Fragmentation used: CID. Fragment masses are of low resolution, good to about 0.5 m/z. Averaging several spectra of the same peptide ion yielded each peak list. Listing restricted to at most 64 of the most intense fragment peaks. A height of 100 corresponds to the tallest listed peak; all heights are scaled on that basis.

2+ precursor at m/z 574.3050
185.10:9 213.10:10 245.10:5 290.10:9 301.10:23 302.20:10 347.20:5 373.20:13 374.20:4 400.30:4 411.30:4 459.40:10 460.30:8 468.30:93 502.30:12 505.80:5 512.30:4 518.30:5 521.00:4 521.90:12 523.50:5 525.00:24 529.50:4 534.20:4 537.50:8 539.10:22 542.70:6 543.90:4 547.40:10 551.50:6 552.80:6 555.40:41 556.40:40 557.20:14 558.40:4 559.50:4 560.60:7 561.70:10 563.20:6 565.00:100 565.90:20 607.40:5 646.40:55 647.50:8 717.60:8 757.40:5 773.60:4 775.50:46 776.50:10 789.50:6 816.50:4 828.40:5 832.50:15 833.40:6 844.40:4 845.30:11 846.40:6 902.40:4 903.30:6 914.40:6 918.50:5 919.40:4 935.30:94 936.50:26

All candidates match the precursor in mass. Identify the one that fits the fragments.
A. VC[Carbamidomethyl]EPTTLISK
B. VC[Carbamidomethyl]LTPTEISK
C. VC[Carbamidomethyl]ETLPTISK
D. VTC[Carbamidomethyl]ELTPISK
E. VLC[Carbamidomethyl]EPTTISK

Candidate E.

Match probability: 0.99
Peak assignments:
185.10  a2
213.10  b2
347.20  y3
373.20  b3
374.20  b3 13C
459.40  y8-H2O++
468.30  y8++
502.30  b4
525.00  y9++
565.00  prec-H2O++
646.40  y6
647.50  y6 13C
757.40  y7-H2O
775.50  y7
776.50  y7 13C
914.40  b8
918.50  y8-NH3
935.30  y8